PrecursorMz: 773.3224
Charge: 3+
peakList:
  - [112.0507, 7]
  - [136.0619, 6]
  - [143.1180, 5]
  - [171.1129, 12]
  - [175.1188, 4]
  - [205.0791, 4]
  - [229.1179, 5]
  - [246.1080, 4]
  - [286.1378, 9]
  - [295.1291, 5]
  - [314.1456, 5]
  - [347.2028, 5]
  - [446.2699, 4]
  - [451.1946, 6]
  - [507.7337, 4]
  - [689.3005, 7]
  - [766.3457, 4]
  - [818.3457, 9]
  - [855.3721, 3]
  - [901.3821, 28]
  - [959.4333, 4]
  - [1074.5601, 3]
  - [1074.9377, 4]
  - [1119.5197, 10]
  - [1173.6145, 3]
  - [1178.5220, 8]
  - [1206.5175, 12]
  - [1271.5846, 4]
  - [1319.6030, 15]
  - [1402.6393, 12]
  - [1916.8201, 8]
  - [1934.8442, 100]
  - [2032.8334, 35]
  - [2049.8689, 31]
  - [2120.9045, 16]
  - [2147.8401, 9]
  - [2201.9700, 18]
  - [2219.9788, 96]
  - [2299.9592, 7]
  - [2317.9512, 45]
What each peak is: 175.1188 [y1 +R] | 347.2028 [y3 +AT] | 446.2699 [y4 +V] | 689.3005 [y5 +Y(ph)] | 818.3457 [y6 +E] | 2032.8334 [y16] | 2147.8401 [y17 +D] | 171.1129 [b2 +VA] | 286.1378 [b3 +D] | 901.3821 [b8] | 451.1946 [b8++] | 1206.5175 [b11 +TGF] | 1319.6030 [b12 +L] | 507.7337 [y8-H3PO4++] | 1934.8442 [y16-H3PO4] | 2049.8689 [y17-H3PO4] | 2120.9045 [y18-H3PO4] | 1402.6393 [b13-H3PO4] | 766.3457 [b14-H3PO4++] | 143.1180 [a2] | 1178.5220 [a11] | 2317.9512 [prec]
Best match: VADPEHDHTGFLT(ph)EY(ph)VATR
Reliability: highly likely, 95%
Close rivals: -
Chemical formula: C95H142N26O38P2
Error: +0.0 ppm
Bond coverage: 10 of 18
Protein: Mitogen-activated protein kinase (A0A913XSQ5)
Location: 170-188

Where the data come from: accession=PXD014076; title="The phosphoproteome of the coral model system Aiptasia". Sampled organism(s): Exaiptasia diaphana. Phosphoproteomics of the sea anemone Aiptasia comparing aposymbiotic (symbiont-free) and symbiotic anemones. Urea lysis, FASP trypsin/Lys-C digestion, high pH reversed-phase fractionation, TiO2 phosphopeptide enrichment, nanoLC on C18 with Q Exactive HF (DDA) or Orbitrap Fusion Lumos (DIA). Proteins were cut into peptides with trypsin. Peaks come from MaxQuant's processed lists, in which most multiply charged fragments are given as 1+.